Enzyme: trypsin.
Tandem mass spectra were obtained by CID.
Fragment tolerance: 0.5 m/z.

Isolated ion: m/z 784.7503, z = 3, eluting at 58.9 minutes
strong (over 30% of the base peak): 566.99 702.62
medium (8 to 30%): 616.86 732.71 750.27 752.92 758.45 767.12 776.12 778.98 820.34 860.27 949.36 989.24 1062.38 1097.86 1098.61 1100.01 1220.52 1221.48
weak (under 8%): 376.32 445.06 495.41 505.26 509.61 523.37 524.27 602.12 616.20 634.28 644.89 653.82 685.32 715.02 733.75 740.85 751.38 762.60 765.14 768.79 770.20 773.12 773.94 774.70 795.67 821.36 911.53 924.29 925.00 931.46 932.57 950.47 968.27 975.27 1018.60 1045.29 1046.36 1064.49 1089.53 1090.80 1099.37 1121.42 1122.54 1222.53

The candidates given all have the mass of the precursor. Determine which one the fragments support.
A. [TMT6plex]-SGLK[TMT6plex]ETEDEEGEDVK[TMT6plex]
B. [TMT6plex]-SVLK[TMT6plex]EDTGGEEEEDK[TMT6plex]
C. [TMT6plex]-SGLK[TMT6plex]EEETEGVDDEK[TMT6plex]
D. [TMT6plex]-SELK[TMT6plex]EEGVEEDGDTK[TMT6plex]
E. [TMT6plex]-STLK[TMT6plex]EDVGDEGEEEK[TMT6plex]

Which one? E, [TMT6plex]-STLK[TMT6plex]EDVGDEGEEEK[TMT6plex].

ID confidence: almost certain
Fragment annotation: y1 at 376.32, y2 at 505.26, b6 2+ at 566.99, b7 2+ at 616.86, y3 at 634.28, b8 2+ at 644.89, b9 2+ at 702.62, y11 2+ at 732.71, b10 2+ at 767.12, precursor-H2O 3+ at 778.98, y5 at 820.34, y5 iso1 at 821.36, b12 2+ at 860.27, y12 2+ at 911.53, y6-H2O at 931.46, y6-H2O iso1 at 932.57, y6 at 949.36, y6 iso1 at 950.47, b14 2+ at 989.24, y14 2+ at 1018.60, y7 at 1064.49, y8 at 1121.42, y8 iso1 at 1122.54, y9 at 1220.52, y9 iso1 at 1221.48